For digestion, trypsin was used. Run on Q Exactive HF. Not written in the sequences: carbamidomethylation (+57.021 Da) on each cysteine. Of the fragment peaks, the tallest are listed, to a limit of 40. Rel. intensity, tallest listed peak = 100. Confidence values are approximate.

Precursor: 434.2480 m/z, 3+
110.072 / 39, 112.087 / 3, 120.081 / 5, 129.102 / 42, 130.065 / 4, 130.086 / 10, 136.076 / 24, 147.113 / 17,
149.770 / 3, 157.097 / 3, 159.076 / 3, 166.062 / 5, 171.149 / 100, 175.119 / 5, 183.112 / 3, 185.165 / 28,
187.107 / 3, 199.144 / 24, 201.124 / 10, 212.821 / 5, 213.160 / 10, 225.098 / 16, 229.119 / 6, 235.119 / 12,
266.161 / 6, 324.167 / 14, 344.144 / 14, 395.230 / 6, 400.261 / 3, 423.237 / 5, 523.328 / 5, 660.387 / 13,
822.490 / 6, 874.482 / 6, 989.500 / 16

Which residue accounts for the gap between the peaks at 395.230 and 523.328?
gap=128.098; residue=lysine (K); residue mass=128.095

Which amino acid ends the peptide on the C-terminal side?
Lysine (K)

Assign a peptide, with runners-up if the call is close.
VVIDDVHKTFK
Confidence in the match: 0.99
Close rivals: n/a

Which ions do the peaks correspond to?
110.07 is H immonium | 120.08 is F immonium | 129.10 is y1-H2O | 130.09 is y1-NH3 | 147.11 is y1 | 171.15 is a2 | 185.17 is internal VI-CO | 199.14 is b2 | 201.12 is internal ID-CO | 213.16 is internal VI | 229.12 is internal ID | 266.16 is internal HK | 344.14 is internal IDD | 395.23 is y3 | 523.33 is y4 | 660.39 is y5 | 874.48 is y7 | 989.50 is y8

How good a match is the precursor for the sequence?
A theoretical m/z of 434.2468 puts the error at +2.7 ppm.

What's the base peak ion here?
The ion at m/z 171.149 is a2, corresponding to the first 2 residues (VV), charge 1+, minus CO.

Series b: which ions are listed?
b2.

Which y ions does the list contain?
y1, y3, y4, y5, y7 and y8.